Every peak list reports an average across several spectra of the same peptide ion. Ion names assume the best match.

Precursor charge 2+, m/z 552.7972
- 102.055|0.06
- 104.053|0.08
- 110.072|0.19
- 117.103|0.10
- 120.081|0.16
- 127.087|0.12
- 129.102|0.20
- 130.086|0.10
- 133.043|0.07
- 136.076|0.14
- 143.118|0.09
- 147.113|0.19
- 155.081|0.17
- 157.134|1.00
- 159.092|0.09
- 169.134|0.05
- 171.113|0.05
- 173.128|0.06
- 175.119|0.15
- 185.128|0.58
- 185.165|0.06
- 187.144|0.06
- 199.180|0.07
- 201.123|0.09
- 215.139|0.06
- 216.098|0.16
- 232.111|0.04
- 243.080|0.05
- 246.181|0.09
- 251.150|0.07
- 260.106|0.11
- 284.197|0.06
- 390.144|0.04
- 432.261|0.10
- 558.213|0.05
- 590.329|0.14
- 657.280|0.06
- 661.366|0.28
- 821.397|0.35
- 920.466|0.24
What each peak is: y1 = 147.113 | y2 = 246.181 | y3 = 432.261 | y5 = 590.329 | y6 = 661.366 | y7 = 821.397 | y8 = 920.466 | b2 = 185.128 | b3 = 284.197 | y1-H2O = 129.102 | y1-NH3 = 130.086 | a2 = 157.134 | internal VC(cam)-CO = 232.111 | internal VC(cam) = 260.106 | internal C(cam)AGT = 390.144 | immonium C(cam) = 133.043 | immonium W = 159.092
Match: AIVC(cam)AGTWVK
Chance of being right: 99%
Modifications: carbamidomethylation on C4 | Chemical formula: C50H81N13O13S | Share of listed intensity explained: 63% | Bonds covered: 7 of 9 | Species: Escherichia coli

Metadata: Organism of origin: Escherichia coli. The data were collected using HCD fragmentation.